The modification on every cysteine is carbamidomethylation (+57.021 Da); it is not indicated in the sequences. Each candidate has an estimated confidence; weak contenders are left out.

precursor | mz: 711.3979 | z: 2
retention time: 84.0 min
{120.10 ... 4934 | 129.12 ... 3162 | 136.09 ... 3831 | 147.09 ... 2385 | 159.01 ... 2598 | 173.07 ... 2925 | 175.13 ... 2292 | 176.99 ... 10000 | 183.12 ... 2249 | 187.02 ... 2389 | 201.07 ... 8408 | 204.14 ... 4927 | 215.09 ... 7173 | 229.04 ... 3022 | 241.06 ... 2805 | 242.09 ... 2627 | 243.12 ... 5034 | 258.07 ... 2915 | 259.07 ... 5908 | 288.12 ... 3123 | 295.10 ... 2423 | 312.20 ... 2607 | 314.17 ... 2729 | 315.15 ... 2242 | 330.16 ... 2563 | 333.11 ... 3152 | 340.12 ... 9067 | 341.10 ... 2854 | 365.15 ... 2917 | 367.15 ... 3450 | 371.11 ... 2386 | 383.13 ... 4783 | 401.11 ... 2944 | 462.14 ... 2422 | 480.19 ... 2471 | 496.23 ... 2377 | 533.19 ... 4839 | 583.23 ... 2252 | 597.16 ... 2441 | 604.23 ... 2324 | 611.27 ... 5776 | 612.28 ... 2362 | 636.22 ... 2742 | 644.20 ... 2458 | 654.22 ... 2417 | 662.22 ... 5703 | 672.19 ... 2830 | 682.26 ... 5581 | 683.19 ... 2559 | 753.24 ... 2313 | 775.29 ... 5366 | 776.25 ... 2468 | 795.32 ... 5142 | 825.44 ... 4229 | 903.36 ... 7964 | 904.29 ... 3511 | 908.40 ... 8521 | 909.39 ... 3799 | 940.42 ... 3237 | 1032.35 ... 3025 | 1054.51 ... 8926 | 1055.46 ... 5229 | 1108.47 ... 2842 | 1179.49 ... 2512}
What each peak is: 129.12: y1-H2O, 136.09: imm(Y), 147.09: y1, 187.02: y2-NH3, 204.14: y2, 215.09: a2, 243.12: b2, 314.17: b3, 367.15: y3, 383.13: b4-H2O, 401.11: b4, 462.14: y4-H2O, 480.19: y4, 496.23: b5-H2O, 682.26: y6, 683.19: y6 M+1, 795.32: y7, 908.40: y8, 909.39: y8 M+1, 1108.47: y10, 1179.49: y11
ID: ELASILISDLYGK
Match probability: 0.99
Lower-ranked matches: n/a
Precursor mass error: -0.1 ppm | Matched intensity: 33% | Cleavages seen: 10 of 12 | Taxon: Exaiptasia diaphana | Residues the ladder does not order: E1-L2, S8-D9

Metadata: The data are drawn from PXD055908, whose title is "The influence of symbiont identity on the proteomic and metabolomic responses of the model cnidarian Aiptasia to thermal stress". Sampled organism(s): Exaiptasia diaphana. Proteolysis: trypsin. The fragmentation method was HCD, and the measurements were made on Orbitrap Fusion Lumos. Expect fragment mass errors of up to 0.5 m/z.